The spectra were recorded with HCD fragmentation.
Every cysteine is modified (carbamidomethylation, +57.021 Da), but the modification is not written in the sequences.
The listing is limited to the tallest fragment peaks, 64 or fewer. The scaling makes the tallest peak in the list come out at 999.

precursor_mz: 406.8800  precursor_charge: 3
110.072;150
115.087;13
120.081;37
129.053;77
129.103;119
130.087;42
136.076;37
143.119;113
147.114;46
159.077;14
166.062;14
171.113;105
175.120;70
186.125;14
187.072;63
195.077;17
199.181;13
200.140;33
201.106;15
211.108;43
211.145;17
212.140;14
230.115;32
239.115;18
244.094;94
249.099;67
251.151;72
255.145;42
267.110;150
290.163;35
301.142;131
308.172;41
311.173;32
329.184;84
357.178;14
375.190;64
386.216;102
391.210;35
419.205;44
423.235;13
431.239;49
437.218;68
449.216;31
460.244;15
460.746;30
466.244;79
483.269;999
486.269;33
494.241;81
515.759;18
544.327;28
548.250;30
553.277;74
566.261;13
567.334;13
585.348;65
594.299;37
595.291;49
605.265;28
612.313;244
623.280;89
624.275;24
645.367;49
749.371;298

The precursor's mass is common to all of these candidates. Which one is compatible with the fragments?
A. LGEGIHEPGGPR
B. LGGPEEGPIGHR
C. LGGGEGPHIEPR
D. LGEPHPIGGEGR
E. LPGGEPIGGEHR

LGEGIHEPGGPR, choice A.

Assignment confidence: 99%
Assigned peaks:
175.120 → y1
386.216 → y4
483.269 → y5
612.313 → y6
749.371 → y7
375.190 → y7++
460.244 → y9++
553.277 → y11++
171.113 → b2
357.178 → b4
255.145 → y2-NH3
466.244 → y5-NH3
594.299 → y6-H2O
595.291 → y6-NH3
515.759 → y10-H2O++
143.119 → a2
329.184 → a4
159.077 → GE-CO internal
187.072 → GE internal
239.115 → HE-CO internal
244.094 → GEG internal
249.099 → HE-H2O internal
251.151 → IH internal
267.110 → HE internal
308.172 → GIH internal
437.218 → EGIH internal
110.072 → immonium H